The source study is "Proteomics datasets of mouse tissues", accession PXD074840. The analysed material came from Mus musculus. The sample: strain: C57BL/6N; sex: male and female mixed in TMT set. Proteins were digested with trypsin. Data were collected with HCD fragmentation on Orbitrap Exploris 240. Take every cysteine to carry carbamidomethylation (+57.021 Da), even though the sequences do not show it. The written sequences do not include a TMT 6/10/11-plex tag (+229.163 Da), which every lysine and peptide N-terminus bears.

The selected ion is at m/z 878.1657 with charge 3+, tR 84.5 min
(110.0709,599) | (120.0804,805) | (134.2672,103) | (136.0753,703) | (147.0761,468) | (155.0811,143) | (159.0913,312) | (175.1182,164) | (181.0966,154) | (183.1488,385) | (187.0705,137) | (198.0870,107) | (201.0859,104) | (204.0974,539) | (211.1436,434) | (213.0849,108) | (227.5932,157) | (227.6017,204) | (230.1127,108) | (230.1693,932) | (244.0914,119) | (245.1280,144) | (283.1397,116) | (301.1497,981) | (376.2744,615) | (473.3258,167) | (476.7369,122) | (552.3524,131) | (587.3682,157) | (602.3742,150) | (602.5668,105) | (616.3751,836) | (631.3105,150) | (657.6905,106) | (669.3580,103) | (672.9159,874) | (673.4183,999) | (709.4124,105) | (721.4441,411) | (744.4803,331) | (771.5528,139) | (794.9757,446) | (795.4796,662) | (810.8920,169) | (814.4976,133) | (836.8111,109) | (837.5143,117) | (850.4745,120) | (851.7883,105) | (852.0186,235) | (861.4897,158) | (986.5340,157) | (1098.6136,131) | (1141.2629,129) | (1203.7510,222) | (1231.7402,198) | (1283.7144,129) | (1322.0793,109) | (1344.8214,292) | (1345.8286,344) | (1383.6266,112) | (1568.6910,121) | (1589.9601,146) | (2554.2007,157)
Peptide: LKAPFSELPFLPLYQEPGQ (90%)
Mods: only the fixed ones
Formula: C121[13C]8H196N24[15N]2O32
Organism: Mus musculus
Precursor neutral mass: 2631.475 Da
Order not fixed by the main ion series: L1-A3, P4-E7, L11-E16
Labelled peaks: 147.0761 y1, 204.0974 y2, 301.1497 y3, 771.5528 b3, 1231.7402 b7, 616.3751 b7++, 1344.8214 b8, 672.9159 b8++, 721.4441 b9++, 794.9757 b10++, 187.0705 y2-NH3, 283.1397 y3-H2O, 1203.7510 a7, 631.3105 internal PLYQE, 673.4183 internal KAPF, 120.0804 Imm-F, 136.0753 Imm-Y, 230.1693 tag ion, 795.4796 b10++ M+1, 1345.8286 b8 M+1